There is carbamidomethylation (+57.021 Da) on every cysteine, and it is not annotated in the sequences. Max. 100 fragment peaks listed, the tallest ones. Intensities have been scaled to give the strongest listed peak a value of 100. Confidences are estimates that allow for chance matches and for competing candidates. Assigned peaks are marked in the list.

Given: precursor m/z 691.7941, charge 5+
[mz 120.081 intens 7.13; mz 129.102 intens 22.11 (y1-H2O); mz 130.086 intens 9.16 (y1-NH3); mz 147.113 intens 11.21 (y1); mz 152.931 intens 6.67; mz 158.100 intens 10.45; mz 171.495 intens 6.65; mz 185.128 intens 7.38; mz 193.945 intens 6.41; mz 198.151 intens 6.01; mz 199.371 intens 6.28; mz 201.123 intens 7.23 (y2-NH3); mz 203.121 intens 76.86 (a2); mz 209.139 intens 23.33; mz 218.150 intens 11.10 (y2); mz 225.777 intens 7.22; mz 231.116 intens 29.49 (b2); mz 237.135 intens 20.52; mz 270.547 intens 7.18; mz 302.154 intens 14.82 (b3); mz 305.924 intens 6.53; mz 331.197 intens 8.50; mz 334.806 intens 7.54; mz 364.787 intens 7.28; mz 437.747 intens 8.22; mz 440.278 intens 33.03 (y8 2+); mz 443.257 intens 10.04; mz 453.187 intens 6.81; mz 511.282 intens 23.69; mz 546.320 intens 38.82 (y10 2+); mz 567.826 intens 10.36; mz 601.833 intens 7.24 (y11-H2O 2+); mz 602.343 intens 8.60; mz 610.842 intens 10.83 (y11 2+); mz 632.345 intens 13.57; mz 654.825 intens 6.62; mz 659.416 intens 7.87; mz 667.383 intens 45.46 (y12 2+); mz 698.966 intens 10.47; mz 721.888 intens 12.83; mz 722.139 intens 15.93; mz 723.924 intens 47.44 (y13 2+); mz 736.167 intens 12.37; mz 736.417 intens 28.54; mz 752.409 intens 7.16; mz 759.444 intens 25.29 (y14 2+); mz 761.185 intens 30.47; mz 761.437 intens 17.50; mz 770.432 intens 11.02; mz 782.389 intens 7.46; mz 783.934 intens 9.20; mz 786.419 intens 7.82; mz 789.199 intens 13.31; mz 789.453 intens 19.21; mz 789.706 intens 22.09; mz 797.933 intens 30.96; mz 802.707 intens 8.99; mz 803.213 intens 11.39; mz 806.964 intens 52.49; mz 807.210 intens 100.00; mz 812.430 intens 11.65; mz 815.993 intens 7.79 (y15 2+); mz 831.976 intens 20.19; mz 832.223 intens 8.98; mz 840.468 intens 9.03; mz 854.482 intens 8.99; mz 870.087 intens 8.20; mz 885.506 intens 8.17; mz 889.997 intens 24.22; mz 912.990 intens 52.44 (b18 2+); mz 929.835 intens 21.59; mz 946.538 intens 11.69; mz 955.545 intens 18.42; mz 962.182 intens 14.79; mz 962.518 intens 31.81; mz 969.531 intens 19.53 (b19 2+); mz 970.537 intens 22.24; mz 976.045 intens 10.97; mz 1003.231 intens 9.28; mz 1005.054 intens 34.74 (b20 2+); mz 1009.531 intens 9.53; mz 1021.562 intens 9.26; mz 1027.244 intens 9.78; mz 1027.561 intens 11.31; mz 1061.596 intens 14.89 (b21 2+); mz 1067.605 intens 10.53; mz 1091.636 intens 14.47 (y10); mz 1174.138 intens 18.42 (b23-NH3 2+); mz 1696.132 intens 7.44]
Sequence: MVALVAGLVERSRDAAGQLALLEPDARALLHAK (90%)
Monoisotopic mass: 3453.9242 Da
Bond coverage: 11 of 32
Species: Trichoplusia ni

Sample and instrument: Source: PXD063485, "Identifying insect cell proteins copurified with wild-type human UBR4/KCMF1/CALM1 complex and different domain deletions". Sample source (organism): Trichoplusia ni. Recorded for this sample: strain: High Five cells; material: purified recombinant human UBR4/KCMF1/CALM1 complex with copurified insect proteins; extract: HisTrap affinity and size-exclusion purification. The digest was prepared with trypsin. Fragmentation: HCD; instrument: Orbitrap Exploris 480.